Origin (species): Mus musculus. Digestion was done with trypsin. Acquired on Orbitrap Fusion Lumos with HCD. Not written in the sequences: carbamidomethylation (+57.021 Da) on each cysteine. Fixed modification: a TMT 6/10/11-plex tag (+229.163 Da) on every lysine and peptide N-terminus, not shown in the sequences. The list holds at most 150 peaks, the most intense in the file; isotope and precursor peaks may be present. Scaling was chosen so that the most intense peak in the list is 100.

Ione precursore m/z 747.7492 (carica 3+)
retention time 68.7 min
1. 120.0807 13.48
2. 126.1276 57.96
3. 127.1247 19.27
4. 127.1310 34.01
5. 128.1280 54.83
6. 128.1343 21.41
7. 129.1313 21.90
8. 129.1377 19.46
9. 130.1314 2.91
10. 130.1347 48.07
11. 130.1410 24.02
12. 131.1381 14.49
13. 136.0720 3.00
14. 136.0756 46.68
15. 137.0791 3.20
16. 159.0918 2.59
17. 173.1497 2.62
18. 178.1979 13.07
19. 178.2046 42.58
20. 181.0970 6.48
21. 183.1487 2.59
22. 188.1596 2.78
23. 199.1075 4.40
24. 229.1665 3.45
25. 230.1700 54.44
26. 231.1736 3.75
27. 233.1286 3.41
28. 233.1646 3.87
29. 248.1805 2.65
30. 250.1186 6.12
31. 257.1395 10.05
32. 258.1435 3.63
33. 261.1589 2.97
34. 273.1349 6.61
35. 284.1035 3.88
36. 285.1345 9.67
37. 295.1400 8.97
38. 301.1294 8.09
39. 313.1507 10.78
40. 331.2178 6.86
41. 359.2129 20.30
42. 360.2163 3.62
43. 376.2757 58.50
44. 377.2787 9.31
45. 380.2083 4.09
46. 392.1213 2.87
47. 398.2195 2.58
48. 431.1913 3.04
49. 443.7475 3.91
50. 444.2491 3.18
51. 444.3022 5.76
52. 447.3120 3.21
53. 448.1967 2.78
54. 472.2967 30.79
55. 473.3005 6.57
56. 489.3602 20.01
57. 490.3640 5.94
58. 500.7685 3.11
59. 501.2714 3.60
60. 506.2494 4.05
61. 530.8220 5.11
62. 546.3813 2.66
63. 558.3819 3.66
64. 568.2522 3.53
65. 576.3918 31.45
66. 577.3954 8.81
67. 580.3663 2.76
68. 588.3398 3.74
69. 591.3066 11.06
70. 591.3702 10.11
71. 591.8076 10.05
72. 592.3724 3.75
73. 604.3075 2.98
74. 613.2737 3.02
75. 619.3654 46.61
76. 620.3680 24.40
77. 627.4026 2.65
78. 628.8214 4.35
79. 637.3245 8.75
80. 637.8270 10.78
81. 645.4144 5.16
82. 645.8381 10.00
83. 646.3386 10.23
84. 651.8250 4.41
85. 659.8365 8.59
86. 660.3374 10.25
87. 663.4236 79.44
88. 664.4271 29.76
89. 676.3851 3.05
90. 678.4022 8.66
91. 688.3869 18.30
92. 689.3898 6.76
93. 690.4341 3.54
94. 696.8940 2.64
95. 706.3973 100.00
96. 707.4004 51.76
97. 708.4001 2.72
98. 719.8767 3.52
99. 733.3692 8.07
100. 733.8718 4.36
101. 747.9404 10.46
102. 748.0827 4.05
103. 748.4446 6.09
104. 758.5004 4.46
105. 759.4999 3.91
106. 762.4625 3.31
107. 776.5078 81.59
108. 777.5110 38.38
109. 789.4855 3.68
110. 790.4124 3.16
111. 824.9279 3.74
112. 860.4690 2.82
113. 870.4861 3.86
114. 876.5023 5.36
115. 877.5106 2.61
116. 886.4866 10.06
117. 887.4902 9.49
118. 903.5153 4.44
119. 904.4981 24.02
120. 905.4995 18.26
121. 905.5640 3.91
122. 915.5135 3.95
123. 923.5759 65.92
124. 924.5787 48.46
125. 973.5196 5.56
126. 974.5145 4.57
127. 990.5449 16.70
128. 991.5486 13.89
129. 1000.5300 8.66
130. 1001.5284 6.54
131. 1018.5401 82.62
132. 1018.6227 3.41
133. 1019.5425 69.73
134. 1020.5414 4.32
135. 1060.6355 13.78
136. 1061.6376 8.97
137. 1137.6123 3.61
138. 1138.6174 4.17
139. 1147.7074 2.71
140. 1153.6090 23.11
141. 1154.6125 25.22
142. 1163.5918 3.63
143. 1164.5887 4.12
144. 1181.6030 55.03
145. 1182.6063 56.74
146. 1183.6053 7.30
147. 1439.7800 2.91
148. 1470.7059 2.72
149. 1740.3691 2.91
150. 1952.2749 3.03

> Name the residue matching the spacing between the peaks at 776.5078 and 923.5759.
The two peaks differ by 147.0681; this matches phenylalanine (F), residue mass 147.0684.

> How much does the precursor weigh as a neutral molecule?
Neutral mass = 3 × (m/z − 1.00728) = 2240.226 Da.

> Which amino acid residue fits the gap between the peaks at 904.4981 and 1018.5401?
The separation is 114.0420, consistent with asparagine (N) at residue mass 114.0429.

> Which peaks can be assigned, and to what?
120.0807 (Imm-F) | 126.1276 (reporter) | 127.1247 (reporter) | 127.1310 (reporter) | 128.1280 (reporter) | 128.1343 (reporter) | 129.1313 (reporter) | 129.1377 (reporter) | 130.1314 (reporter) | 130.1347 (reporter) | 130.1410 (reporter) | 131.1381 (reporter) | 136.0756 (Imm-Y) | 137.0791 (Imm-Y isotope) | 181.0970 (int(PT-18)) | 199.1075 (int(PT)) | 230.1700 (cleaved tag) | 231.1736 (cleaved tag isotope) | 233.1646 (int(LF-28)) | 257.1395 (int(HF-28)) | 258.1435 (int(HF-28) isotope) | 261.1589 (int(LF)) | 273.1349 (int(YH-28)) | 285.1345 (int(HF)) | 295.1400 (int(PTN-18)) | 301.1294 (int(YH)) | 313.1507 (int(PTN)) | 331.2178 (a_1) | 359.2129 (b_1) | 360.2163 (b_1 isotope) | 376.2757 (y_1) | 377.2787 (y_1 isotope) | 398.2195 (int(HFL)) | 444.3022 (a_2) | 448.1967 (int(YHF)) | 472.2967 (b_2) | 473.3005 (b_2 isotope) | 489.3602 (y_2) | 490.3640 (y_2 isotope) | 530.8220 (y_7^2+) | 558.3819 (y_3-18) | 576.3918 (y_3) | 577.3954 (y_3 isotope) | 591.3702 (a_3) | 592.3724 (a_3 isotope) | 613.2737 (int(PTNYH)) | 619.3654 (b_3) | 620.3680 (b_3 isotope) | 645.4144 (y_4-18) | 659.8365 (b_9^2+) | 660.3374 (b_9^2+ isotope) | 663.4236 (y_4) | 664.4271 (y_4 isotope) | 678.4022 (a_4) | 688.3869 (b_4-18) | 689.3898 (b_4-18 isotope) | 706.3973 (b_4) | 707.4004 (b_4 isotope) | 708.4001 (b_4 2nd isotope) | 733.3692 (b_10^2+) | 733.8718 (b_10^2+ isotope) | 758.5004 (y_5-18) | 759.4999 (y_5-18 isotope) | 776.5078 (y_5) | 777.5110 (y_5 isotope) | 876.5023 (a_6) | 877.5106 (a_6 isotope) | 886.4866 (b_6-18) | 887.4902 (b_6-18 isotope) | 904.4981 (b_6) | 905.4995 (b_6 isotope) | 905.5640 (y_6-18) | 923.5759 (y_6) | 924.5787 (y_6 isotope) | 990.5449 (a_7) | 991.5486 (a_7 isotope) | 1000.5300 (b_7-18) | 1001.5284 (b_7-18 isotope) | 1018.5401 (b_7) | 1019.5425 (b_7 isotope) | 1020.5414 (b_7 2nd isotope) | 1060.6355 (y_7) | 1061.6376 (y_7 isotope) | 1153.6090 (a_8) | 1154.6125 (a_8 isotope) | 1163.5918 (b_8-18) | 1164.5887 (b_8-18 isotope) | 1181.6030 (b_8) | 1182.6063 (b_8 isotope) | 1183.6053 (b_8 2nd isotope)

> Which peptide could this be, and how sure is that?
ELFSPTNYHFLSSLK
Confidence: very high, 99%
Could also be: none

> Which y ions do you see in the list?
y1, y2, y3, y4, y5, y6 and y7.

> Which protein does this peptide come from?
Beta-mannosidase (Manba, Q8K2I4), residues 780 to 794.